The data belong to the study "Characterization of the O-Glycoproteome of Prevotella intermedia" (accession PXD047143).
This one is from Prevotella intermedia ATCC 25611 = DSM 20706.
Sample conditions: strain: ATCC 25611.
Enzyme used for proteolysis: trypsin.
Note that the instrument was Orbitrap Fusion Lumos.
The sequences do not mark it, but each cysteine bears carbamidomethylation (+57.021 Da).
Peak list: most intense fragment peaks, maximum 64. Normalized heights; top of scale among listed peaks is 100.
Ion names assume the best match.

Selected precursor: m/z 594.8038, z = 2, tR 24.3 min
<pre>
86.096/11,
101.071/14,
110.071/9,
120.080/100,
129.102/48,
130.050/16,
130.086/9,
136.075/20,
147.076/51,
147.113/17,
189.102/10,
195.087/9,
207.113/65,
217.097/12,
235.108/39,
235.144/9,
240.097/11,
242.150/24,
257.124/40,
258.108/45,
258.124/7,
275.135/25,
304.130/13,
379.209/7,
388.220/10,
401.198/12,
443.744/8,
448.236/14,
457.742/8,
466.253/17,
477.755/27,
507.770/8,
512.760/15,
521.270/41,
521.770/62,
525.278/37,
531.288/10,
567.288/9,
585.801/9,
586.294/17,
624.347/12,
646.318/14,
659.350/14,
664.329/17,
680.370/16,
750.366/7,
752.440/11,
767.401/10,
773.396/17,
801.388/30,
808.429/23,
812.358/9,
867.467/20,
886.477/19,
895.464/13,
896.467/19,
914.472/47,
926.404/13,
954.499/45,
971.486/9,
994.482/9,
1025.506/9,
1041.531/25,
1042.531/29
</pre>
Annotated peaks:
| m/z | ion |
|---|---|
| 86.10 | imm. L/I |
| 101.07 | imm. Q |
| 110.07 | imm. H |
| 120.08 | imm. F |
| 130.05 | y1-NH3 |
| 147.08 | y1 |
| 207.11 | a2 |
| 217.10 | b2-H2O |
| 235.11 | b2 |
| 242.15 | internal-LQ |
| 257.12 | y2-H2O |
| 258.11 | y2-NH3 |
| 275.14 | y2 |
| 304.13 | b3-H2O |
| 379.21 | internal-HLQ |
| 388.22 | y3 |
| 401.20 | b7 2+ |
| 457.74 | b8 2+ |
| 477.76 | y8 2+ |
| 512.76 | b9-H2O 2+ |
| 521.27 | y9 2+ |
| 521.77 | b9 2+ |
| 525.28 | y4 |
| 585.80 | parent-H2O 2+ |
| 586.29 | parent-NH3 2+ |
| 624.35 | y5 |
| 646.32 | b6-H2O |
| 664.33 | b6 |
| 752.44 | y6 |
| 773.40 | a7 |
| 801.39 | b7 |
| 867.47 | y7 |
| 886.48 | a8 |
| 896.47 | b8-H2O |
| 914.47 | b8 |
| 954.50 | y8 |
| 1025.51 | b9-NH3 |
| 1041.53 | y9 |
| 1042.53 | b9 |
Potential peptides:
#1 FSSDKVHLQQ (confidence 0.99)
Mods: none
Formula: C52H81N15O17
Calculated mass: 1187.5935 Da
Share of listed intensity explained: 76%
Bonds covered: 9 of 9
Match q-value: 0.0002
Precursor neutral mass: 1187.593 Da
Peptide ends: one end was not made by the enzyme
Residues whose order the peaks leave open: none